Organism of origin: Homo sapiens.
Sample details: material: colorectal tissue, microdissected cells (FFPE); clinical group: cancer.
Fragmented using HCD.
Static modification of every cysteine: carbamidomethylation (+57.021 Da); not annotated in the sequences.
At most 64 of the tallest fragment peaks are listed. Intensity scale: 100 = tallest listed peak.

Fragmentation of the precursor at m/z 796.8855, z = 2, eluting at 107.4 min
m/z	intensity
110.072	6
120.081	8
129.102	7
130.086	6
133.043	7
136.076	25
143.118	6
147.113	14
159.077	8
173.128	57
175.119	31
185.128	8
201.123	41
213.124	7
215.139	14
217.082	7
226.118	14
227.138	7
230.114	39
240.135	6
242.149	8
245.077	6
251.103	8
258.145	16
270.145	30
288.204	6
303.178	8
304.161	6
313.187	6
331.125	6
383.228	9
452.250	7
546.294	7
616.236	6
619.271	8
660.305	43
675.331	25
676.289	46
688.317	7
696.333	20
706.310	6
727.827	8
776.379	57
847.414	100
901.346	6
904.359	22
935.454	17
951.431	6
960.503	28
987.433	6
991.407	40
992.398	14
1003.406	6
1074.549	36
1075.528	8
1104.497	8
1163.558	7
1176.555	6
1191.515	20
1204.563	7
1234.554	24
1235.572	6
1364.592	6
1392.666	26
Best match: SLGTCNLATEEIER - 0.99
Chemical formula: C64H109N19O26S; Theoretical neutral mass: 1591.7512 Da; Cleavages seen: 10 of 13; From protein: TBC1 domain family member 8B (TBC1D8B, Q0IIM8); Protein positions: 521-534; Species: Homo sapiens
What each peak is:
847.414	y7
776.379	y6
173.128	a2
201.123	b2
1074.549	y9
175.119	y1
960.503	y8
675.331	y5
258.145	b3
159.077	internal-GT
185.128	internal-LA
133.043	imm C(cam)
546.294	y4
688.317	y12-NH3^2+
304.161	y2
240.135	b3-H2O
616.236	b6-NH3